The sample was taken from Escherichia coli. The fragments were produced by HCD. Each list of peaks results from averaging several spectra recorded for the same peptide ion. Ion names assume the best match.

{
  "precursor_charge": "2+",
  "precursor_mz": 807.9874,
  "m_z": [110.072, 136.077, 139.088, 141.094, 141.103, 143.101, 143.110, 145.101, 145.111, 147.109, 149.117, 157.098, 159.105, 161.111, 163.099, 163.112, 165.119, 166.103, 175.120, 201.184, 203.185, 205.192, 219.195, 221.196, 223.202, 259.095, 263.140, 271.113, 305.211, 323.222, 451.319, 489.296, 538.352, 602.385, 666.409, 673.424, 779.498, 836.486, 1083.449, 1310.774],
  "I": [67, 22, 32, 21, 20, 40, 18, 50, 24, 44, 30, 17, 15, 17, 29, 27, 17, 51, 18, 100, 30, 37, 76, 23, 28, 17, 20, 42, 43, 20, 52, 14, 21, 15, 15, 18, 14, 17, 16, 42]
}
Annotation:
y1 +K[+304.2054]	451.319
y2 +S	538.352
y3 +Q	666.409
y4 +L	779.498
b2 +[+304.2054]-PS	489.296
b3 +L	602.385
b4 +A	673.424
b5 +Y	836.486
imm Y	136.077
intact tag	305.211
Ranking:
1) [+304.2054]-PSLAYLQSK[+304.2054] 0.99
Modified residues: an iTRAQ 8-plex tag on the N-terminus and an iTRAQ 8-plex tag on K9
Cleavages seen: 7 of 8
Organism: Escherichia coli
Stretches of unproven order: P1-S2